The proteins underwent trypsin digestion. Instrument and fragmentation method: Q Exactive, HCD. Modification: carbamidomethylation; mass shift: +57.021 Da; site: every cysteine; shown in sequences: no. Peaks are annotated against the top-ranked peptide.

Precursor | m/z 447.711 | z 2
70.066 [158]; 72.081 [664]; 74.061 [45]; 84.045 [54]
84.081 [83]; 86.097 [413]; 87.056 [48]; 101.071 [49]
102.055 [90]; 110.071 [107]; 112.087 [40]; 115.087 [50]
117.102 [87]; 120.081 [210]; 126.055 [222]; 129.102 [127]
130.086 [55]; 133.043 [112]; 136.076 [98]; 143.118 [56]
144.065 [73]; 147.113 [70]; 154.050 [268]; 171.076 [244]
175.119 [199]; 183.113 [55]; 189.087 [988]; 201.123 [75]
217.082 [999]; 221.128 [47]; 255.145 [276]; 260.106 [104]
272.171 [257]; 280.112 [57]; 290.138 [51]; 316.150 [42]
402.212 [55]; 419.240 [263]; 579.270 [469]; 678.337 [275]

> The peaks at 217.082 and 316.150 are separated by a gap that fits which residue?
The gap amounts to 99.068; the matching residue is valine (V) at residue mass 99.068.

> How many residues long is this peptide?
Peptide length = 7 residues.

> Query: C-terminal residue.
Arginine (R)

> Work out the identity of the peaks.
y1 +R 175.12, y2 +P 272.17, y3 +F 419.24, y4 +C 579.27, y4^2 290.14, y5 +V 678.34, b2 +SE 217.08, b3 +V 316.15, y2-NH3 255.15, y3-NH3 402.21, a2 189.09, int VC 260.11, Imm-P 70.07, Imm-V 72.08, Imm-E-H2O 84.05, Imm-E 102.06, Imm-R-NH3 112.09, Imm-F 120.08, Imm-C(cam) 133.04

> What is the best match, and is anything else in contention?
SEVCFPR, probability 98%

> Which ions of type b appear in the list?
b2 and b3.